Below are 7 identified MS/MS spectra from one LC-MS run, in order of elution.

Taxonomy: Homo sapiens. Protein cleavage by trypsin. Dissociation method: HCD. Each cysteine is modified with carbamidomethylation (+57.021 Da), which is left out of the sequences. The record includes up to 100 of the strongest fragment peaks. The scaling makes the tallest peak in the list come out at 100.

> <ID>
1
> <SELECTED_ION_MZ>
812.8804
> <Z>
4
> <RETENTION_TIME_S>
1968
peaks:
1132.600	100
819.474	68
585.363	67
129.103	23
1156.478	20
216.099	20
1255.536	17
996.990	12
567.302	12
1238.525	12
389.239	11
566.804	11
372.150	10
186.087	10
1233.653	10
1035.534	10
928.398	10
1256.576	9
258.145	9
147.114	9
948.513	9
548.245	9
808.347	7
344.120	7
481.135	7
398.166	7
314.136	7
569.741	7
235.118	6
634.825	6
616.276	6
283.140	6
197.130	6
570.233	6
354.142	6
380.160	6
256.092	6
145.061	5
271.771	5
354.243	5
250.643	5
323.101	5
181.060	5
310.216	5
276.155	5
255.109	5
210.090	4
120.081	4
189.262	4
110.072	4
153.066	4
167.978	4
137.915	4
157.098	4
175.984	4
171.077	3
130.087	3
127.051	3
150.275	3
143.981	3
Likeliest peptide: GSGFGHNGVDGNGVGQSQAGSGSTPSEPHPVLEK with an M+1 precursor
Match probability: 85%
Other contenders: nothing close
Molecular formula: C135H207N43O51
Bonds covered: 13 of 33
Protein's organism: Homo sapiens
Stretches of unproven order: G1-S2, G3-D10, G11-G13, G15-S23, P28-H29, P30-V31
Interpreted peaks: 110.072 (Imm-H), 120.081 (Imm-F), 127.051 (b2-H2O+), 129.103 (y1-H2O+), 130.087 (y1-NH3+), 145.061 (b2+), 147.114 (y1+), 157.098 (internal-GV), 186.087 (internal-GQ), 197.130 (internal-PV), 216.099 (internal-QS), 235.118 (internal-PH), 258.145 (y2-H2O+), 276.155 (y2+), 310.216 (internal-PVL), 314.136 (internal-PSE), 344.120 (internal-DGNG), 389.239 (y3+), 548.245 (internal-PSEPH), 566.804 (y10++), 567.302 (y10++ isotope), 569.741 (b13-H2O++), 570.233 (b13-NH3++), 585.363 (y5+), 819.474 (y7+), 928.398 (b10+), 948.513 (y8+), 996.990 (y20++), 1035.534 (y9+), 1132.600 (y10+), 1156.478 (b13+), 1233.653 (y11+), 1238.525 (b14-NH3+), 1255.536 (b14+)

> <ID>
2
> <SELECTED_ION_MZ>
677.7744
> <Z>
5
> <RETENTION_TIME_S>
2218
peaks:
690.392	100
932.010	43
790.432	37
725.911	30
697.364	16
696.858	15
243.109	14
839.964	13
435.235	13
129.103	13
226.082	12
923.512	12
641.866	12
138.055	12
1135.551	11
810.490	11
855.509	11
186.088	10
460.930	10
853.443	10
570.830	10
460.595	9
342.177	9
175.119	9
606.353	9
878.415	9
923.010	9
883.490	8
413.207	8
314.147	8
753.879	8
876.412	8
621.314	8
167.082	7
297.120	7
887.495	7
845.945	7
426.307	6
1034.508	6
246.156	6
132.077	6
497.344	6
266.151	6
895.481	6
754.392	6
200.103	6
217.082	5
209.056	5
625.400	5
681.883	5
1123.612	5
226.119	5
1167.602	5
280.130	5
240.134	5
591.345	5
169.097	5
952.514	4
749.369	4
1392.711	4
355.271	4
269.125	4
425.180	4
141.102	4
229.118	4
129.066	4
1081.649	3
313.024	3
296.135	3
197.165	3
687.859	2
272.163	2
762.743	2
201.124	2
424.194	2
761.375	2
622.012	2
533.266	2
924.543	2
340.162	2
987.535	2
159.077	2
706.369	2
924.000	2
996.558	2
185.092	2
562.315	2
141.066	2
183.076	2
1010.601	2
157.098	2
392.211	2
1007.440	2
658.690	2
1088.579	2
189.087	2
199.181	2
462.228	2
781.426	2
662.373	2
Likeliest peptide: KILAAQGQLSAQGGAQPSVEAPAAPRPTATQLTR
Match probability: 98%
Other contenders: nothing close
Molecular formula: C145H246N46O47
Bonds covered: 18 of 33
Protein's organism: Homo sapiens
Stretches of unproven order: K1-L3, G7-Q8, L9-S10, A11-Q12, A15-Q16, V19-E20, P25-R26, P27-T33
Interpreted peaks: 129.066 (internal-GA), 141.066 (internal-SA-H2O), 141.102 (internal-AP-CO), 157.098 (internal-PS-CO), 159.077 (internal-SA), 167.082 (internal-PS-H2O), 169.097 (internal-AP), 175.119 (y1+), 185.092 (internal-PS), 186.088 (internal-QG), 200.103 (internal-AQ), 201.124 (internal-LS), 226.119 (internal-QP), 229.118 (internal-VE), 240.134 (internal-APA), 243.109 (internal-QGG), 272.163 (internal-LSA), 314.147 (internal-QGQ), 355.271 (b3+), 413.207 (internal-PSVE), 426.307 (b4+), 460.595 (y13+++), 460.930 (y13+++ isotope), 497.344 (b5+), 562.315 (y10-NH3++), 570.830 (y10++), 606.353 (y11++), 625.400 (b6+), 641.866 (y12++), 662.373 (b14++), 681.883 (y13-NH3++), 690.392 (y13++), 725.911 (y14++), 781.426 (y15-H2O++), 810.490 (b8+), 839.964 (y16++), 883.490 (y17++), 887.495 (y8+), 923.010 (y18-H2O++), 923.512 (y18-H2O++ isotope), 932.010 (y18++), 1010.601 (b10+), 1088.579 (y22++)

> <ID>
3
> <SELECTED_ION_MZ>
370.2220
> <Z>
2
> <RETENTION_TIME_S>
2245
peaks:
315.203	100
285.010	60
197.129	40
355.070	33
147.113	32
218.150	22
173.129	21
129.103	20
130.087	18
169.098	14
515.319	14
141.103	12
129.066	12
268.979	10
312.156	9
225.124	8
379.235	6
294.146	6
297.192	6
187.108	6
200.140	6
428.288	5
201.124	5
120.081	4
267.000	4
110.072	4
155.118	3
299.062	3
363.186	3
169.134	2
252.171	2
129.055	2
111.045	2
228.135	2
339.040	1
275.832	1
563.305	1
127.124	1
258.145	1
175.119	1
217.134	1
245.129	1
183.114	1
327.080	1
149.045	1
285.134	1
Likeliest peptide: [-17.0265]-QISLPAK
Match probability: 99%
Other contenders: nothing close
Molecular formula: C34H58N8O10
Bonds covered: 5 of 6
Protein's organism: Homo sapiens
Stretches of unproven order: Q1-I2
Interpreted peaks: 129.103 (y1-H2O+), 130.087 (y1-NH3+), 141.103 (internal-PA-CO), 147.113 (y1+), 169.098 (internal-PA), 197.129 (a2+), 200.140 (y2-H2O+), 201.124 (y2-NH3+), 218.150 (y2+), 225.124 (b2+), 294.146 (b3-H2O+), 297.192 (y3-H2O+), 312.156 (b3+), 315.203 (y3+), 428.288 (y4+), 515.319 (y5+)

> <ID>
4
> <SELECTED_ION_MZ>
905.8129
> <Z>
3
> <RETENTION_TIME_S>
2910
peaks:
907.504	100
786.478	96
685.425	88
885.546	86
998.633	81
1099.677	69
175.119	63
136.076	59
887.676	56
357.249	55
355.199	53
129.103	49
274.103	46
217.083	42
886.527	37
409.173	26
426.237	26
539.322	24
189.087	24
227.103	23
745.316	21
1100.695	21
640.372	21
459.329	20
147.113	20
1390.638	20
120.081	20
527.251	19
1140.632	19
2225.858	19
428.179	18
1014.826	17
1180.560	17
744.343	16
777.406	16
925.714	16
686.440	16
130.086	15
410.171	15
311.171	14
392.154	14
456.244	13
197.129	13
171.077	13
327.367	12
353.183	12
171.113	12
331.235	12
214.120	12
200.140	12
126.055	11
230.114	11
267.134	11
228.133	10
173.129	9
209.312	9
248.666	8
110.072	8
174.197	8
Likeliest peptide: SEGYFGMYRGAAVNLTLVTPEKAIK
Match probability: 90%
Other contenders: nothing close
Molecular formula: C123H195N31O36S
Bonds covered: 10 of 24
Protein's organism: Homo sapiens
Stretches of unproven order: S1-E2, Y4-L15, P20-E21, A23-I24
Interpreted peaks: 120.081 (Imm-F), 129.103 (y1-H2O+), 130.086 (y1-NH3+), 136.076 (Imm-Y), 147.113 (y1+), 171.113 (internal-AV), 189.087 (a2+), 200.140 (internal-KA), 214.120 (internal-VN), 217.083 (b2+), 227.103 (internal-PE), 228.133 (internal-NL), 274.103 (b3+), 331.235 (y3+), 355.199 (internal-PEK), 426.237 (internal-PEKA), 456.244 (internal-TPEK), 459.329 (y4+), 539.322 (internal-PEKAI), 685.425 (y6+), 786.478 (y7+), 885.546 (y8+), 998.633 (y9+), 1099.677 (y10+)

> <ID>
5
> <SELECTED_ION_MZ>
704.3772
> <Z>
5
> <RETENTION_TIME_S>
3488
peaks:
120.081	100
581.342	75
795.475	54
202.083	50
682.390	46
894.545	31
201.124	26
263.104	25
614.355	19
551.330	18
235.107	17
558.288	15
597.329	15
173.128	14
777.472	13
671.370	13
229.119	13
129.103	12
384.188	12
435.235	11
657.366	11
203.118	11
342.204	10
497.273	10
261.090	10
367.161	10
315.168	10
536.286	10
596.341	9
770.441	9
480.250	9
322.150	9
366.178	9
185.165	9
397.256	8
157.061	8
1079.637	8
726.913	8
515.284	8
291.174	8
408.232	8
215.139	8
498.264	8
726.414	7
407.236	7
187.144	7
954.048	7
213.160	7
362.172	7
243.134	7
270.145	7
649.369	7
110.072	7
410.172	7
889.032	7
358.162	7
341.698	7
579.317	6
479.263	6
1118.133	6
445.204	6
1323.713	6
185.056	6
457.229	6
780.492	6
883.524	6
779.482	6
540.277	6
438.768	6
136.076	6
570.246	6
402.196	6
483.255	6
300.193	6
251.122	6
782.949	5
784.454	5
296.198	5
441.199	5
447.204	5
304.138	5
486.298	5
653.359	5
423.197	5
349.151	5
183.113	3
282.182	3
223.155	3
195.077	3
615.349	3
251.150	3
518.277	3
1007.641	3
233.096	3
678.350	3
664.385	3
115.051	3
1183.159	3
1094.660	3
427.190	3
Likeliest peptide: SNISLVFDFMETDLEVIIKDNSLVLTPSHIK
Match probability: 99%
Other contenders: nothing close
Molecular formula: C159H257N37O50S
Bonds covered: 17 of 30
Protein's organism: Homo sapiens
Stretches of unproven order: S1-N2, F7-E11, T12-E15, V16-I17, D20-N21, P27-S28, H29-K31
Interpreted peaks: 110.072 (Imm-H), 120.081 (Imm-F), 129.103 (y1-H2O+), 173.128 (internal-IS-CO), 183.113 (internal-IS-H2O), 185.056 (b2-NH3+), 185.165 (internal-LV-CO), 187.144 (internal-LT-CO), 201.124 (internal-IS), 202.083 (b2+), 213.160 (internal-LV), 215.139 (internal-LT), 223.155 (internal-HI-CO), 229.119 (internal-DL), 233.096 (internal-ME-CO), 235.107 (internal-FD-CO), 243.134 (internal-LE), 251.150 (internal-HI), 261.090 (internal-ME), 263.104 (internal-FD), 282.182 (internal-SLV-H2O), 291.174 (y5++), 300.193 (internal-SLV), 315.168 (b3+), 322.150 (internal-PSH), 341.698 (y6++), 342.204 (internal-LEV), 358.162 (internal-DLE), 362.172 (internal-VFD), 384.188 (b4-H2O+), 397.256 (y3+), 402.196 (b4+), 410.172 (internal-FDF), 423.197 (internal-TPSH), 435.235 (internal-PSHI), 438.768 (y8-H2O++), 445.204 (internal-KDNS), 457.229 (internal-DLEV), 497.273 (b5-H2O+), 498.264 (b5-NH3+), 515.284 (b5+), 581.342 (y5+), 596.341 (b6-H2O+), 597.329 (b6-NH3+), 614.355 (b6+), 653.359 (y12-H2O++), 664.385 (y6-H2O+), 682.390 (y6+), 726.414 (y13++), 726.913 (y13++ isotope), 777.472 (y7-H2O+), 782.949 (y14++), 795.475 (y7+), 889.032 (y16++), 894.545 (y8+), 1007.641 (y9+), 1094.660 (y10+), 1118.133 (y20++), 1323.713 (y12+)

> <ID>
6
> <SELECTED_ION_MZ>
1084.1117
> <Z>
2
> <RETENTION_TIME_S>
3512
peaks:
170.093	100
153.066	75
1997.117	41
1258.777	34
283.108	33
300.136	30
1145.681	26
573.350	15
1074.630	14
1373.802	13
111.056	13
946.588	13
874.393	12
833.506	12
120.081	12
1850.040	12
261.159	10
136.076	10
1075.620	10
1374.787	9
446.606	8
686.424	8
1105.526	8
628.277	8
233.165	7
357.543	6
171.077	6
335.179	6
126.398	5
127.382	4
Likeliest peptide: [+42.0106]-QFIYSLDLAQLFIWVLR
Match probability: 90%
Other contenders: nothing close
Molecular formula: C107H159N23O25
Bonds covered: 10 of 16
Protein's organism: Homo sapiens
Stretches of unproven order: I3-L6, W14-R17
Interpreted peaks: 120.081 (Imm-F), 136.076 (Imm-Y), 171.077 (b1+), 233.165 (internal-FI-CO), 261.159 (internal-FI), 300.136 (b2-H2O+), 573.350 (y4+), 686.424 (y5+), 833.506 (y6+), 946.588 (y7+), 1074.630 (y8+), 1145.681 (y9+), 1258.777 (y10+), 1373.802 (y11+), 1850.040 (y15+), 1997.117 (y16+)

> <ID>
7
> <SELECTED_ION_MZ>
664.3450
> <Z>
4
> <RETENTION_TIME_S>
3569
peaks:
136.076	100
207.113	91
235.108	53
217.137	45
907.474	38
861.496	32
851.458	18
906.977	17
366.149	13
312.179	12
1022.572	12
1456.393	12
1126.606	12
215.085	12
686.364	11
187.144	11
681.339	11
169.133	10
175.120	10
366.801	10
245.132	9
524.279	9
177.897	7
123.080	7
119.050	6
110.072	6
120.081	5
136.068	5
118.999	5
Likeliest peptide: AYMLMTLQGLEYLHQHWILHR with an M+1 precursor
Match probability: 90%
Other contenders: nothing close
Molecular formula: C123H185N33O29S2
Bonds covered: 7 of 20
Protein's organism: Homo sapiens
Stretches of unproven order: A1-Y2, L4-Q8, G9-L13, H14-Q15, H16-L19
Interpreted peaks: 110.072 (Imm-H), 136.076 (Imm-Y), 175.120 (y1+), 207.113 (a2+), 217.137 (internal-ML-CO), 235.108 (b2+), 245.132 (internal-ML), 312.179 (y2+), 366.149 (b3+), 851.458 (y13++), 861.496 (y6+), 906.977 (y14-NH3++), 907.474 (y14-NH3++ isotope), 1126.606 (y8+)